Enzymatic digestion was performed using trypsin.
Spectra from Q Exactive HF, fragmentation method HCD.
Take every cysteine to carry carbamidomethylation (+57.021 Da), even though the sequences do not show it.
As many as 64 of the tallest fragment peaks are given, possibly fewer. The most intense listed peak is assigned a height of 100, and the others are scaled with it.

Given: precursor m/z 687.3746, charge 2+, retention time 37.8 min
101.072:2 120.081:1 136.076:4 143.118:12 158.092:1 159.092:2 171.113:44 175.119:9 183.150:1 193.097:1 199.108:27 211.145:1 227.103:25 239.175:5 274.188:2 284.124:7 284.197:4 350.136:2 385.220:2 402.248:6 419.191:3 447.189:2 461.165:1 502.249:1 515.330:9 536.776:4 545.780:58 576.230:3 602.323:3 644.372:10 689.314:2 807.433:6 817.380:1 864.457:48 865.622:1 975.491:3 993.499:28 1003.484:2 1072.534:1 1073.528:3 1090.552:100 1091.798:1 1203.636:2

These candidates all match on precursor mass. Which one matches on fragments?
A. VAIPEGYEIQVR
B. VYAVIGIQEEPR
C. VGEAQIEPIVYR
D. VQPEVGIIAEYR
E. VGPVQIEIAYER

Option: A; peptide: VAIPEGYEIQVR.

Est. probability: 99%
Peaks accounted for: 101.072 (Imm-Q) | 136.076 (Imm-Y) | 143.118 (a(2)) | 158.092 (y(1)-NH3) | 171.113 (b(2)) | 175.119 (y(1)) | 183.150 (int. IP-CO) | 199.108 (int. PE-CO) | 211.145 (int. IP) | 227.103 (int. PE) | 274.188 (y(2)) | 284.124 (int. PEG) | 284.197 (b(3)) | 350.136 (int. EGY) | 385.220 (y(3)-NH3) | 402.248 (y(3)) | 447.189 (int. PEGY) | 515.330 (y(4)) | 536.776 (y(9)-H2O 2+) | 545.780 (y(9) 2+) | 576.230 (int. PEGYE) | 602.323 (y(10) 2+) | 644.372 (y(5)) | 689.314 (int. PEGYEI) | 807.433 (y(6)) | 864.457 (y(7)) | 975.491 (y(8)-H2O) | 993.499 (y(8)) | 1072.534 (y(9)-H2O) | 1073.528 (y(9)-NH3) | 1090.552 (y(9)) | 1203.636 (y(10))